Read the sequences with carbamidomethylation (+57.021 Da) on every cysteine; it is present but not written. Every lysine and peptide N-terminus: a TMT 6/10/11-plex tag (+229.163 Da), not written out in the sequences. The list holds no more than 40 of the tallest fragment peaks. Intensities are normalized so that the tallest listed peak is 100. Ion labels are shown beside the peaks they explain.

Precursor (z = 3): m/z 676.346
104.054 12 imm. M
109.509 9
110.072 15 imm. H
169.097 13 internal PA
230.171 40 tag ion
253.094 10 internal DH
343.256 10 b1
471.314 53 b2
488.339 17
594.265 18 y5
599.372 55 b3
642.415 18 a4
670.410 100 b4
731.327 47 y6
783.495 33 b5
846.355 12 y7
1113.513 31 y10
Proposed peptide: LQQALMPAVDHATCSR (99%)
Monoisotopic mass: 2026.0291 Da; Matched intensity: 95%; Bond coverage: 9 of 15; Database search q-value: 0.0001; Protein's organism: Danio rerio; Order not fixed by the main ion series: P7-V9, A12-R16

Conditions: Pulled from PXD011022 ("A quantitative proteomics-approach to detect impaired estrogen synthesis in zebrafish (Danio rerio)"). The sample under study is from Danio rerio. Recorded for this sample: material: liver; time: 21 days exposure. Enzyme used for proteolysis: trypsin. Instrument: Q Exactive.